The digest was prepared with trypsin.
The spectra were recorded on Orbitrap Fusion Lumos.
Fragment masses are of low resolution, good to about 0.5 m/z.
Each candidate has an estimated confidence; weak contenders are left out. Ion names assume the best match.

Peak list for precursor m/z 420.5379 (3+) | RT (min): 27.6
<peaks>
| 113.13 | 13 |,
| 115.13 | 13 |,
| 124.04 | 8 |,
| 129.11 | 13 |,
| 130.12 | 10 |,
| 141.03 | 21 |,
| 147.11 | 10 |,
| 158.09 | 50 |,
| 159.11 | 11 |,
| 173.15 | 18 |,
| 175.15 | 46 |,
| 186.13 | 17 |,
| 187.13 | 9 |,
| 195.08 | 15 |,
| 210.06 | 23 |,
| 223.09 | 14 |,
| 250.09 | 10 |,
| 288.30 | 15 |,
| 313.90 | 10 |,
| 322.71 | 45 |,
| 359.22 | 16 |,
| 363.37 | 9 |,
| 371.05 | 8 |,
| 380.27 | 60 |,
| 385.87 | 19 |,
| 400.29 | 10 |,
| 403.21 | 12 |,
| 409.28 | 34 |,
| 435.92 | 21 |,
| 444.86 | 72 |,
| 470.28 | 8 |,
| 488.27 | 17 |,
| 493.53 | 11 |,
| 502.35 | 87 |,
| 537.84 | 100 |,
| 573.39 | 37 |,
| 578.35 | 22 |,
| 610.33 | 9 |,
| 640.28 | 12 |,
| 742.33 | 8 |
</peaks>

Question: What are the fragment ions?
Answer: 158.09 (a2) | 175.15 (y1) | 186.13 (b2) | 288.30 (y2) | 313.90 (y5-H2O 2+) | 322.71 (y5 2+) | 359.22 (y3) | 380.27 (y6 2+) | 435.92 (y7-H2O 2+) | 444.86 (y7 2+) | 470.28 (y4-H2O) | 488.27 (y4) | 502.35 (y8 2+) | 537.84 (y9 2+) | 573.39 (y10 2+) | 742.33 (y6-NH3)

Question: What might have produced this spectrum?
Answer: NAADEDREALR
Match confidence: 99%